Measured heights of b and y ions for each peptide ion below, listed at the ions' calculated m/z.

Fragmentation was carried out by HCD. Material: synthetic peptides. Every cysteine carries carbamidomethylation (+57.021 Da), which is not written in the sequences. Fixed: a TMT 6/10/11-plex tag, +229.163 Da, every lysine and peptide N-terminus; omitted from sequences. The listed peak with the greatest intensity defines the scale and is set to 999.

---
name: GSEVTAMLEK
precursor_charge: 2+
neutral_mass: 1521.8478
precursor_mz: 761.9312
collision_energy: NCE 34
MZ: [287.19,374.22,376.28,503.27,505.32,602.33,618.40,703.38,749.44,774.42,820.48,905.46,921.53,1018.54,1020.60,1147.59,1149.64,1236.67]
rel: [210,200,999,759,460,539,390,430,410,559,320,440,430,290,220,340,60,80]
assignment: ["b1","b2","y1","b3","y2","b4","y3","b5","y4","b6","y5","b7","y6","b8","y7","b9","y8","y9"]

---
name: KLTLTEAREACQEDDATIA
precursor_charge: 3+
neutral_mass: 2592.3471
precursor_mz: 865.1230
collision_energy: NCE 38
MZ: [203.14,294.22,350.76,401.28,457.83,508.35,572.87,587.43,608.39,686.44,700.51,750.96,786.48,801.56,866.49,914.64,930.52,995.05,1015.69,1052.56,1110.07,1144.73,1145.59,1196.11]
rel: [196,107,107,232,143,89,143,178,71,71,54,71,107,36,107,36,125,89,36,250,999,71,161,71]
assignment: ["y2","b1^2","b2^2","b3^2","b4^2","b5^2","b6^2","b1","b7^2","b8^2","b2","b9^2","b10^2","b3","b11^2","b4","b12^2","b13^2","b5","b14^2","b15^2","b6","b16^2","b17^2"]

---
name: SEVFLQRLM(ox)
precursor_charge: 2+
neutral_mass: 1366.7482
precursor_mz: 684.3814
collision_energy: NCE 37
MZ: [166.05,279.14,317.20,435.24,446.24,545.31,563.30,601.86,676.38,692.38,805.47,823.45,922.52,933.52,1051.56]
rel: [100,70,110,20,330,999,10,140,90,739,450,50,40,250,20]
assignment: ["y1","y2","b1","y3","b2","b3","y4","b8^2","y5","b4","b5","y6","y7","b6","y8"]

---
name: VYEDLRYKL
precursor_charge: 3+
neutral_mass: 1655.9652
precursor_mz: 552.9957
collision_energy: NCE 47
MZ: [132.10,329.24,404.77,461.31,489.36,492.30,503.28,518.82,621.34,652.42,664.87,736.37,808.52,849.46,921.61]
rel: [40,999,719,829,420,450,50,20,340,500,30,869,20,60,10]
assignment: ["y1","b1","y4^2","y5^2","y2","b2","b6^2","y6^2","b3","y3","y8^2","b4","y4","b5","y5"]

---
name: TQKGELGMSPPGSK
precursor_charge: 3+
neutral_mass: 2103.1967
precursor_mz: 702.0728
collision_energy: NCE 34
MZ: [309.19,331.22,357.72,376.28,401.24,408.77,437.28,459.28,463.31,501.80,520.33,558.34,586.86,617.38,652.38,695.89,714.43,744.42,801.47,816.53,821.46,823.47,864.97,887.50,932.51,989.53,1002.60,1102.61,1115.68,1172.70,1288.68,1303.74,1390.78]
rel: [290,70,969,130,30,50,40,50,80,460,180,270,559,779,609,999,879,70,210,20,20,20,10,30,30,80,50,30,20,40,10,50,80]
assignment: ["y4^2","b1","y5^2","y1","y6^2","b3^2","b4^2","b2","y2","b5^2","y3","b6^2","b7^2","y4","b8^2","b9^2","y5","b10^2","y6","b3","b12^2","y12^2","b13^2","y13^2","y7","y8","b5","y9","b6","b7","y11","b8","b9"]